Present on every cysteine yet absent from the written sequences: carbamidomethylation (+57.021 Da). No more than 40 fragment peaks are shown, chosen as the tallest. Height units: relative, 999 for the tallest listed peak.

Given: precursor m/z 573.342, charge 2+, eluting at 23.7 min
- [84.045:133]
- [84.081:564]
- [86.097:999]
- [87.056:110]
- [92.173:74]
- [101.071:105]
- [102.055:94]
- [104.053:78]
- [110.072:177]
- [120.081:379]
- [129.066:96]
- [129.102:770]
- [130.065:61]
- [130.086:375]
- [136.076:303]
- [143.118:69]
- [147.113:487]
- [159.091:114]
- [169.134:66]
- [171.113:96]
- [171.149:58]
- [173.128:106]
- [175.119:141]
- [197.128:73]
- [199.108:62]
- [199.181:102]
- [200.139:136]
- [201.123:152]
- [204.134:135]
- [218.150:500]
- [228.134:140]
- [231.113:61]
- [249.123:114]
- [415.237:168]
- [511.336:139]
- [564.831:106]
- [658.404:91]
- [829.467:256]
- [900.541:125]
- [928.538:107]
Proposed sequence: RGIALFNGVAK
Confidence: 99%
Elemental formula: C52H88N16O13
Monoisotopic mass: 1144.6717 Da
Matched intensity: 73%
Cleavages seen: 5 of 10
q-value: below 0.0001
Protein match: 3-hydroxyacyl-[acyl-carrier-protein] dehydratase FabZ (fabZ, B6EJW9)
Position in protein: 131-141
Precursor neutral mass: 1144.669 Da
Residues whose order the peaks leave open: R1-L5, N7-G8
What each peak is: {"147.113": "y1", "218.150": "y2", "511.336": "b5", "658.404": "b6", "829.467": "b8", "415.237": "b8++", "928.538": "b9", "129.102": "y1-H2O", "130.086": "y1-NH3", "200.139": "y2-H2O", "201.123": "y2-NH3", "900.541": "a9", "564.831": "precursor-NH3++", "143.118": "internal GI-CO", "171.113": "internal GI", "228.134": "internal GVA", "84.081": "K-NH3 immonium", "86.097": "L/I immonium", "87.056": "N immonium", "120.081": "F immonium"}

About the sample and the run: Organism(s): Aliivibrio salmonicida LFI1238. The sample: strain: LFI1238; medium: minimal medium with 1% beta-chitin as sole carbon source; time: mid-exponential phase. Protease used: trypsin. Recorded with HCD fragmentation (instrument: Q Exactive).